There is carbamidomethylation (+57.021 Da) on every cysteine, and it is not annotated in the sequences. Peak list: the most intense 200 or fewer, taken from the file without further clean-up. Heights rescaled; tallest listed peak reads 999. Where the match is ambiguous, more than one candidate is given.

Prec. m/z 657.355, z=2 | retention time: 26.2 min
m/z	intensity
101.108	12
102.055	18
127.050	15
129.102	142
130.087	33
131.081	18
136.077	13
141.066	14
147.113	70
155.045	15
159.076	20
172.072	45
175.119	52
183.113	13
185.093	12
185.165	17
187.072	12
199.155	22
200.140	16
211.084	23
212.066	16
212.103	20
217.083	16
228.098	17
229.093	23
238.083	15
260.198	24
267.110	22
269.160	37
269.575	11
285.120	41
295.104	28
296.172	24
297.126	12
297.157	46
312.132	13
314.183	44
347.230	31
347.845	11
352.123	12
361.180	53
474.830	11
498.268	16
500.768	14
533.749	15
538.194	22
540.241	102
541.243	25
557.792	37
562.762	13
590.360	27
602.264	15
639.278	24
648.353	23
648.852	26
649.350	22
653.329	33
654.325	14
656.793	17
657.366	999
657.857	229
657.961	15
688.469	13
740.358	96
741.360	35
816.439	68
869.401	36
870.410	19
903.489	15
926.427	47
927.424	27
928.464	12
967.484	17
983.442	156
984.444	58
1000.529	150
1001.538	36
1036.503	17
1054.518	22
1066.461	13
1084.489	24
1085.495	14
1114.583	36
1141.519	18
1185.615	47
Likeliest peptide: KANPSPETAASLK
Estimated confidence: very strong, 99%
Other contenders: none close
Formula: C56H96N16O20; Matched intensity: 28%; Bonds covered: 9 of 12; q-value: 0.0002; Protein match: 26S proteasome regulatory subunit RPN7 (AXG93_2018s1130, A0A176WFP0); Location: 26-38; Protein's organism: Marchantia polymorpha
Marked peaks:
  147.11 y1
  260.20 y2
  347.23 y3
  590.36 y6
  816.44 y8
  903.49 y9
  1000.53 y10
  500.77 y10++
  1114.58 y11
  557.79 y11++
  1185.62 y12
  200.14 b2
  314.18 b3
  498.27 b5
  967.48 b10
  1054.52 b11
  129.10 y1-H2O
  130.09 y1-NH3
  183.11 b2-NH3
  296.17 b3-H2O
  297.16 b3-NH3
  1036.50 b11-H2O
  101.11 a1
  648.35 precursor-H2O++
  648.85 precursor-NH3++
  102.06 imm(E)
  649.35 precursor-NH3++ iso1
  1001.54 y10 iso1

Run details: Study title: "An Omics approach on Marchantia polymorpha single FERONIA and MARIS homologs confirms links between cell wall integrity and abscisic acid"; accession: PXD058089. Taxonomy: Marchantia polymorpha. Experimental condition: run type: fraction series; material: thallus with rhizoids; pooled conditions: Tak-1, Tak-2, Mpfer-1, Mpmri-1; extract: strong cation exchange fractionation; fraction: SCX fraction 5. Proteolysis was carried out with trypsin. MS2 spectra: HCD, acquired on Q Exactive Plus.